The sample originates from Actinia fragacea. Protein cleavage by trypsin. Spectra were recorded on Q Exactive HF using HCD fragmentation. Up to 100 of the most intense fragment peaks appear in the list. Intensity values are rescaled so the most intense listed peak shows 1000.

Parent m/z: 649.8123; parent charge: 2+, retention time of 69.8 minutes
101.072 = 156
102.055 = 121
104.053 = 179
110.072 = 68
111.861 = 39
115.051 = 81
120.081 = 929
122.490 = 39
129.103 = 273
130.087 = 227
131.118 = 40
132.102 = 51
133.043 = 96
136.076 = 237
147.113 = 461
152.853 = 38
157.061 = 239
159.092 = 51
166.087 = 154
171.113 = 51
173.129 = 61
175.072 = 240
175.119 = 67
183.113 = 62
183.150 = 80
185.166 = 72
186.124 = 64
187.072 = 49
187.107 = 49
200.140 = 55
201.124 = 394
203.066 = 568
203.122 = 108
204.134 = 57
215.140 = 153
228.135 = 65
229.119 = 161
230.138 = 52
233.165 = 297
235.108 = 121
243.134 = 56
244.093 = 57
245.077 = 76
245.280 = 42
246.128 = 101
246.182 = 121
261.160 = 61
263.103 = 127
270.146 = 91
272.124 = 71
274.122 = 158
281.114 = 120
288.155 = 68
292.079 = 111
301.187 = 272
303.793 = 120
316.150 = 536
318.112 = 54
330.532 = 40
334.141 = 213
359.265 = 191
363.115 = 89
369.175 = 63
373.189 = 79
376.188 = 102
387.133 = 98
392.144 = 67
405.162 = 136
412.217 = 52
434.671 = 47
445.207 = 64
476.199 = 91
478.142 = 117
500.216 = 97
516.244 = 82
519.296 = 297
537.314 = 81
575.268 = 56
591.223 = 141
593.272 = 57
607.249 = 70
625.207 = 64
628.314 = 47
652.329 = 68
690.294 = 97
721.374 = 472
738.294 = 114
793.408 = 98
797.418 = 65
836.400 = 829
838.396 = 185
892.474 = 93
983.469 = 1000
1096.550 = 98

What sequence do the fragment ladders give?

Precursor (2+) at m/z 649.8123: neutral mass 1297.610 Da.

Take water plus a proton (19.018) as the start and read the y series from the C-terminus:
y1 147.113: +128.095 = K
y2 246.182: +99.069 = V
y3 359.265: +113.083 = L/I
y4 519.296: +160.031 = C(+57.02)
y6 721.374: +202.078 = perhaps A + M, or D + S, or T + T (order unknown)
y7 836.400: +115.026 = D
y8 983.469: +147.069 = F
y9 1096.550: +113.081 = L/I
Step from the last y ion to MH+: 202.07 = perhaps A + M, or D + S (order unknown)

b ladder as read from the N-terminus, with a proton (1.007) as the base:
b2 203.066: +202.059 = perhaps A + M, or D + S (order unknown)
b3 316.150: +113.084 = L/I

Partial sequence: <202.059>LFD<202.078>C(cam)LVK. Leu and Ile weigh the same, so both are written L.

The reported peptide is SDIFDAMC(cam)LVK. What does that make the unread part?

202.059 Da is SD, whose residues add up to 202.059.
202.078 Da is AM, whose residues add up to 202.078.
Its calculated mass is 1297.605 Da, and the precursor gives 1297.610.

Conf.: very high
What each peak is: [(104.053, "M immonium"), (120.081, "F immonium"), (129.103, "y1-H2O"), (130.087, "y1-NH3"), (133.043, "C(cam) immonium"), (147.113, "y1"), (175.072, "a2"), (187.072, "int DA"), (201.124, "int DI-CO"), (203.066, "b2"), (229.119, "int DI"), (233.165, "int IF-CO"), (235.108, "int FD-CO"), (246.128, "int C(cam)L-CO"), (246.182, "y2"), (261.160, "int IF"), (263.103, "int FD"), (274.122, "int C(cam)L"), (288.155, "a3"), (292.079, "int MC(cam)"), (316.150, "b3"), (318.112, "int DAM"), (334.141, "int FDA"), (359.265, "y3"), (363.115, "int AMC(cam)"), (373.189, "int C(cam)LV"), (376.188, "int DIF"), (405.162, "int MC(cam)L"), (445.207, "b4-H2O"), (476.199, "int AMC(cam)L"), (478.142, "int DAMC(cam)"), (519.296, "y4"), (721.374, "y6"), (836.400, "y7"), (983.469, "y8"), (1096.550, "y9")]